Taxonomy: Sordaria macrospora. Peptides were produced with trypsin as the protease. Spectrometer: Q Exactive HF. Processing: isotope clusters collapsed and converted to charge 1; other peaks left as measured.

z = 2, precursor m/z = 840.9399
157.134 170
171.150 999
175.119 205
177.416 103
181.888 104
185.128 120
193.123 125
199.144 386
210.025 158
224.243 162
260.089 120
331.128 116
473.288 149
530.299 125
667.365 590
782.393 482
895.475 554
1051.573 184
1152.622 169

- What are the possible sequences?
  VVTGGDTGVIDHGLNAR
Certainty: near certain, 99%

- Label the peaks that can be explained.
  a(2)	171.150
y(1)	175.119
b(2)	199.144
int TGGD	331.128
y(4)	473.288
y(5)	530.299
y(6)	667.365
y(7)	782.393
y(8)	895.475
y(10)	1051.573
y(11)	1152.622

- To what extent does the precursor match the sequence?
  The mass error is +3.7 ppm, as the calculated m/z is 840.9368.

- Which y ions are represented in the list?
  y1, y4, y5, y6, y7, y8, y10 and y11.

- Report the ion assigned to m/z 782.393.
  At m/z 782.393 the ion is y(7), which denotes the last 7 residues (DHGLNAR), charge 1+.

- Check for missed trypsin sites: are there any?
  Missed cleavages: none.